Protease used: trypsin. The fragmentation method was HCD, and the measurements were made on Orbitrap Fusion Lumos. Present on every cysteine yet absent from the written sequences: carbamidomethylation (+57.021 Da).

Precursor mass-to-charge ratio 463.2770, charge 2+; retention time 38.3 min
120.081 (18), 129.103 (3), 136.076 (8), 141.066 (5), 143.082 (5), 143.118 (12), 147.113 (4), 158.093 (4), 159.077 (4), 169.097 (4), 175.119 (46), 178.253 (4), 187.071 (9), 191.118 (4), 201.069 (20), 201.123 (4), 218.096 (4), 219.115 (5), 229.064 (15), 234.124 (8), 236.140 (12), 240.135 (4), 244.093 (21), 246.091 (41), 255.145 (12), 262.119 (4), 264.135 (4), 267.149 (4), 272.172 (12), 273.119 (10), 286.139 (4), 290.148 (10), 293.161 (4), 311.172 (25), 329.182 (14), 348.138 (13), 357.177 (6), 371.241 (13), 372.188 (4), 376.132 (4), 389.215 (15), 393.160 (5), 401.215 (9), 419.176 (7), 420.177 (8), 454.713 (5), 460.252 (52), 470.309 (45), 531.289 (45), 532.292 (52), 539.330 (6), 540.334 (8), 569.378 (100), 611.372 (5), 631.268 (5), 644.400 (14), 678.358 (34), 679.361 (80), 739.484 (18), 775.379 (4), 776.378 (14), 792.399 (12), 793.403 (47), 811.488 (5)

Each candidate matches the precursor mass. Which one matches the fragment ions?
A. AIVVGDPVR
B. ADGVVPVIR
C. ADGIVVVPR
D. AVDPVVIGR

ADGIVVVPR, choice C.

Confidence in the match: 0.99
Explained peaks:
175.12,y1 +R
272.17,y2 +P
371.24,y3 +V
470.31,y4 +V
569.38,y5 +V
739.48,y7 +GI
187.07,b2 +AD
244.09,b3 +G
357.18,b4 +I
158.09,y1-NH3
255.15,y2-NH3
159.08,a2
329.18,a4
286.14,int(DGI)